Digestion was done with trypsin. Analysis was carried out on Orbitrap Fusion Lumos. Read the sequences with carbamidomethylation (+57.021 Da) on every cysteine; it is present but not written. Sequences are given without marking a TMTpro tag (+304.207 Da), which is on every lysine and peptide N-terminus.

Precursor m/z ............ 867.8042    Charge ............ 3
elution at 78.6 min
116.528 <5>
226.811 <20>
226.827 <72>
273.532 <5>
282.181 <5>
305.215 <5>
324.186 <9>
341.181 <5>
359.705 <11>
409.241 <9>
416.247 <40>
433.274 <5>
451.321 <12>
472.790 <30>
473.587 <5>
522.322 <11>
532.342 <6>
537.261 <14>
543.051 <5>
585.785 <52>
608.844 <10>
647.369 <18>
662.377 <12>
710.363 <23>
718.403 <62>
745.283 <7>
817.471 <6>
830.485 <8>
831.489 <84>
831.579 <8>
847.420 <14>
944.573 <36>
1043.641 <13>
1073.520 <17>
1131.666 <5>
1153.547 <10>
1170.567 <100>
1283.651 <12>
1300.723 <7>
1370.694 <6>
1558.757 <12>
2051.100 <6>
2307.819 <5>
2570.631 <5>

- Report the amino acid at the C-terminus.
  The residue is arginine (R).

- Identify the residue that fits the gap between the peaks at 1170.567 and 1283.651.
  Observed 113.084, residue mass 113.084, matched to leucine or isoleucine (L/I).

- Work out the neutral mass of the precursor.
  Neutral mass: 2600.391 Da; formula: (m/z − 1.00728) × 3.

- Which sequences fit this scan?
  QVDAIIVSTSLPPEHPFYQR
Posterior probability: 0.99
Other candidates: none in contention

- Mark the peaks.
  m/z 710.363: y(5)
m/z 847.420: y(6)
m/z 1073.520: y(8)
m/z 537.261: y(8)(2+)
m/z 1170.567: y(9)
m/z 585.785: y(9)(2+)
m/z 1283.651: y(10)
m/z 1370.694: y(11)
m/z 1558.757: y(13)
m/z 433.274: b(1)
m/z 532.342: b(2)
m/z 647.369: b(3)
m/z 718.403: b(4)
m/z 831.489: b(5)
m/z 944.573: b(6)
m/z 1043.641: b(7)
m/z 1153.547: y(9)-NH3
m/z 305.215: whole tag